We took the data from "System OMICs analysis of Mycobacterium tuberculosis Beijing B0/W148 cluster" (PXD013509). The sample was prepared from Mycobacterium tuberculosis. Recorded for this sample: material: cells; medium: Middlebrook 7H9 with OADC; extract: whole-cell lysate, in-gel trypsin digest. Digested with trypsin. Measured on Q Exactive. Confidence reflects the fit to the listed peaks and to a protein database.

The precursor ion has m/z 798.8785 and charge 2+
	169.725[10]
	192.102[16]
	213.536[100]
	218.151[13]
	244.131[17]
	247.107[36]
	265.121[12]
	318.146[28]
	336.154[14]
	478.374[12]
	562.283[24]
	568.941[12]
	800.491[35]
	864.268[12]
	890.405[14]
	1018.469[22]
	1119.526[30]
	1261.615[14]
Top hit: YTAAATGADNVSQEAK
ID confidence: 0.90
Alternatives: none in contention
Modified residues: none | Formula: C66H105N19O27 | Mass error: -0.2 ppm | Explained intensity: 53% | Cleavages seen: 7 of 15 | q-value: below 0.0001 | Order taken from the database: Y1-T2, G7-A8, D9-V11, S12-E14, A15-K16
Fragment ions: 218.151 is y_2, 562.283 is y_5, 890.405 is y_8, 1018.469 is y_10, 1119.526 is y_11, 1261.615 is y_13, 265.121 is b_2, 336.154 is b_3, 247.107 is b_2-18, 318.146 is b_3-18, 244.131 is internal-TAA